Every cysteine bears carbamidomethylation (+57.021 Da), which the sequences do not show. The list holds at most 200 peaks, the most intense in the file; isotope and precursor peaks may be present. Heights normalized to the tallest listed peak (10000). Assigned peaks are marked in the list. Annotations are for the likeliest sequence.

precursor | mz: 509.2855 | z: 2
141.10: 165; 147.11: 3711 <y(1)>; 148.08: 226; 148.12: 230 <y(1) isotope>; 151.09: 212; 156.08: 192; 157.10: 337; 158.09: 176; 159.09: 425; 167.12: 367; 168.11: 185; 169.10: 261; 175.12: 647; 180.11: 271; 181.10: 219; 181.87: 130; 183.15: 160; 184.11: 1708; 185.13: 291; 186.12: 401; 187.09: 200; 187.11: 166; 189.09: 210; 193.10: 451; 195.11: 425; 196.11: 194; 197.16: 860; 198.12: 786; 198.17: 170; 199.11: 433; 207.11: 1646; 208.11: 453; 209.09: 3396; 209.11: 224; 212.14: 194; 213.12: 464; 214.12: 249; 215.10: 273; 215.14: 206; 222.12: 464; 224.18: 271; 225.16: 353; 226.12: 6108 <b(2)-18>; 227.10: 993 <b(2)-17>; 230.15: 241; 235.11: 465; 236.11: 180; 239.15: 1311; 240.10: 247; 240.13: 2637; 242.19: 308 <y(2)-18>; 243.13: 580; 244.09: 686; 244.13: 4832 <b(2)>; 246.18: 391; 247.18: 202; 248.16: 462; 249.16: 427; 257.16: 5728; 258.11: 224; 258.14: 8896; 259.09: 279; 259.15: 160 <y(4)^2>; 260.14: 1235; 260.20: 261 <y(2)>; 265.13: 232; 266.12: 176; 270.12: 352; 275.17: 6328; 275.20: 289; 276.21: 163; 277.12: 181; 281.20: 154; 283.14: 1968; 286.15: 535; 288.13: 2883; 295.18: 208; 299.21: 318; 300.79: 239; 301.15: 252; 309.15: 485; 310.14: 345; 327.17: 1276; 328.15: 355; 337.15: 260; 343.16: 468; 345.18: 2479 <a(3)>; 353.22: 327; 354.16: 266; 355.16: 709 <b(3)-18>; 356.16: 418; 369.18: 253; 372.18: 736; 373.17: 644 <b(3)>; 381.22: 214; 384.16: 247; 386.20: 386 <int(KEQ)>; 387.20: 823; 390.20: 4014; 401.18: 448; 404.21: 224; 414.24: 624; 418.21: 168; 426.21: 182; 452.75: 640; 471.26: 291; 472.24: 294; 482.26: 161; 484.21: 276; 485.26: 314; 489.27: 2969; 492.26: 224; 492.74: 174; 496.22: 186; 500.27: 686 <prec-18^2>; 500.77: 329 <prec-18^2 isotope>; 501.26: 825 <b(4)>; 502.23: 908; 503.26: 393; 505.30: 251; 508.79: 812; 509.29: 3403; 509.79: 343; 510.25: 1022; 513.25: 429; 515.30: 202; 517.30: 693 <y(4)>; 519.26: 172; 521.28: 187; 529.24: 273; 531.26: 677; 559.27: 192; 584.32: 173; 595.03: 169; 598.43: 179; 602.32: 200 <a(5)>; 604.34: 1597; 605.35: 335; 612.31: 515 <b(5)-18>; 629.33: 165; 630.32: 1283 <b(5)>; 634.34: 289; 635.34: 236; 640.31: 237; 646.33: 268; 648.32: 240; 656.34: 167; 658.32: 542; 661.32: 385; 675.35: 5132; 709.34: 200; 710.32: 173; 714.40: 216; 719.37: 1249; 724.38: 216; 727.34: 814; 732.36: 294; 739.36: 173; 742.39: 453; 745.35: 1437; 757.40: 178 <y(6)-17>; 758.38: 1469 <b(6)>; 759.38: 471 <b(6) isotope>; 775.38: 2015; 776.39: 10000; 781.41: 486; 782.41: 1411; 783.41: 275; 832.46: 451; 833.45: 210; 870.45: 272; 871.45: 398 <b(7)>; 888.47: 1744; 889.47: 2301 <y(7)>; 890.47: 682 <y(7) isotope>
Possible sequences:
* KDEKEQIK (prob. 0.85)
Theoretical neutral mass: 1016.5502 Da | Error: +6.1 ppm | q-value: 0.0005 | Species: Rattus norvegicus | Residues whose order the peaks leave open: none
Apparently also in the isolation window: DKTWVDQK (2+, m/z 510.26): y(2) 275.17, y(3) 390.20, y(4) 489.27, b(4) 531.26, y(5) 675.35, b(6) 745.35, y(6) 776.39

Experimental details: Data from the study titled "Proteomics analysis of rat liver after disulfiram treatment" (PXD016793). The sample under study is from Rattus norvegicus. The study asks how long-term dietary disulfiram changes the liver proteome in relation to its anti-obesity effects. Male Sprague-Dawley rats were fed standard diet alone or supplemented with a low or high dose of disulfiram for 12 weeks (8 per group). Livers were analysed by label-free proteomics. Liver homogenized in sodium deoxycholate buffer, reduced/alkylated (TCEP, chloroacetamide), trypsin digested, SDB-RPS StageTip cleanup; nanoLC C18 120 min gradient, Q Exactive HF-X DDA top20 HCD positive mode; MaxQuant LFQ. Sample conditions: strain: Sprague-Dawley; material: liver; treatment: none (standard diet alone); dose: 0 mg/kg body weight; medium: standard diet; time: 12 weeks. Digest: trypsin. Fragmentation: HCD.